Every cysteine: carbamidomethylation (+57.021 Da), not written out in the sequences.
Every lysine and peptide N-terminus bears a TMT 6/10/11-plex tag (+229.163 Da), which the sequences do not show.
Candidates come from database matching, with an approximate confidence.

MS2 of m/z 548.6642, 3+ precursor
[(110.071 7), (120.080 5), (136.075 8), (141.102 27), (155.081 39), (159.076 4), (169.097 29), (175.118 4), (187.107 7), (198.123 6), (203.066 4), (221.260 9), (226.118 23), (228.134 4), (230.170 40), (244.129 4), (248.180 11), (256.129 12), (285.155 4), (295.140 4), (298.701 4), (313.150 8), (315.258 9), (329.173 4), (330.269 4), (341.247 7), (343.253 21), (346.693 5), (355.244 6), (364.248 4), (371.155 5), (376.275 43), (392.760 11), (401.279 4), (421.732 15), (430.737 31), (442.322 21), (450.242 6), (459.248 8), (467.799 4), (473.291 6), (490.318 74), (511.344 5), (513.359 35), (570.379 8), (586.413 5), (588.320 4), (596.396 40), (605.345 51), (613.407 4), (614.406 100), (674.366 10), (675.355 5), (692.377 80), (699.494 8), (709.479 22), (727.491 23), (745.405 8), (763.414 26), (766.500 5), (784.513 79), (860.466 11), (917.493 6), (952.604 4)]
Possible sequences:
1) IVATIGPASN[Deamidated]NK - high
Theoretical neutral mass: 1642.9660 Da
Precursor mass error: +2.9 ppm
Explained intensity: 87%
Backbone bonds with an ion: 11 of 11
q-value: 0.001
Protein: Pyruvate kinase (pyk, A0A6P1ZEY1)
Location: 5-16
Precursor neutral mass: 1642.971 Da
Residues the ladder does not order: none
Labelled peaks:
[(110.071 7) [unknown], (120.080 5) [unknown], (136.075 8) [unknown], (141.102 27) [int(PA-CO)], (155.081 39) [int(GP)], (159.076 4) [int(AS)], (169.097 29) [int(PA)], (175.118 4) [unknown], (187.107 7) [unknown], (198.123 6) [unknown], (203.066 4) [int(SN[Deamidated])], (221.260 9) [unknown], (226.118 23) [int(GPA)], (228.134 4) [unknown], (230.170 40) [intact tag], (244.129 4) [unknown], (248.180 11) [unknown], (256.129 12) [int(PAS)], (285.155 4) [unknown], (295.140 4) [unknown], (298.701 4) [unknown], (313.150 8) [int(GPAS)], (315.258 9) [a1], (329.173 4) [unknown], (330.269 4) [unknown], (341.247 7) [unknown], (343.253 21) [b1], (346.693 5) [y4^2], (355.244 6) [unknown], (364.248 4) [unknown], (371.155 5) [int(PASN[Deamidated])], (376.275 43) [y1], (392.760 11) [unknown], (401.279 4) [unknown], (421.732 15) [y6-H2O^2], (430.737 31) [y6^2], (442.322 21) [b2], (450.242 6) [y7-H2O^2], (459.248 8) [y7^2], (467.799 4) [unknown], (473.291 6) [y2-NH3], (490.318 74) [y2], (511.344 5) [unknown], (513.359 35) [b3], (570.379 8) [unknown], (586.413 5) [a4], (588.320 4) [y3-NH3], (596.396 40) [b4-H2O], (605.345 51) [y3], (613.407 4) [unknown], (614.406 100) [b4], (674.366 10) [y4-H2O], (675.355 5) [y4-NH3], (692.377 80) [y4], (699.494 8) [a5], (709.479 22) [b5-H2O], (727.491 23) [b5], (745.405 8) [y5-H2O], (763.414 26) [y5], (766.500 5) [b6-H2O], (784.513 79) [b6], (860.466 11) [y6], (917.493 6) [y7], (952.604 4) [b8]]

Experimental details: Taxonomy: Oceanidesulfovibrio marinus. The proteins underwent trypsin digestion. Measured on Q Exactive Plus (HCD).